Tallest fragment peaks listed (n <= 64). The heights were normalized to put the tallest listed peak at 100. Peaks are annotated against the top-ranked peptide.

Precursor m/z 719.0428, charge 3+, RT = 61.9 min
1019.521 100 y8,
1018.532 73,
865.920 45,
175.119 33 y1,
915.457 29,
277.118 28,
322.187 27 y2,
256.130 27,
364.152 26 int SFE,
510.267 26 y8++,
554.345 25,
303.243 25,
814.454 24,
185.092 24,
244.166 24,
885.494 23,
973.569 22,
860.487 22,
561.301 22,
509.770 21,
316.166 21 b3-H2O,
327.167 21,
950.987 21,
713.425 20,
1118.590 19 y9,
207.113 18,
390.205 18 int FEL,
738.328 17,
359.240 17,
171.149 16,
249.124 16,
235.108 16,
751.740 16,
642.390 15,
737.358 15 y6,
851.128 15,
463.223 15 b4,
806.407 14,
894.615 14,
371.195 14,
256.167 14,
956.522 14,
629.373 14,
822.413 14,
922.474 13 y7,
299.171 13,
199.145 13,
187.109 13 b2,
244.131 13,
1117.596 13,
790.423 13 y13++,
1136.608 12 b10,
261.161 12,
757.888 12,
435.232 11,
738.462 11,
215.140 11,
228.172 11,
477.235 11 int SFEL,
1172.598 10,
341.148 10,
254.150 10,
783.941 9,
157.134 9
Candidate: VSFELFADKVPK[Carbamidomethyl]TAENFR (90%)
Calculated mass: 2154.1110 Da | Protein match: Peptidyl-prolyl cis-trans isomerase A (PPIA, P62937) | Protein's organism: Homo sapiens | Order not shown by the fragments: V1-S2, F3-E4, F6-K9, T13-N16

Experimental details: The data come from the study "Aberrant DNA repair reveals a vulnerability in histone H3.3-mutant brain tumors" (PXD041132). The sample was sourced from Homo sapiens. Conditions of this sample: strain: U2OS; material: cells (histone gel bands from total extract). The protease here was trypsin. Acquired on Q Exactive HF with HCD.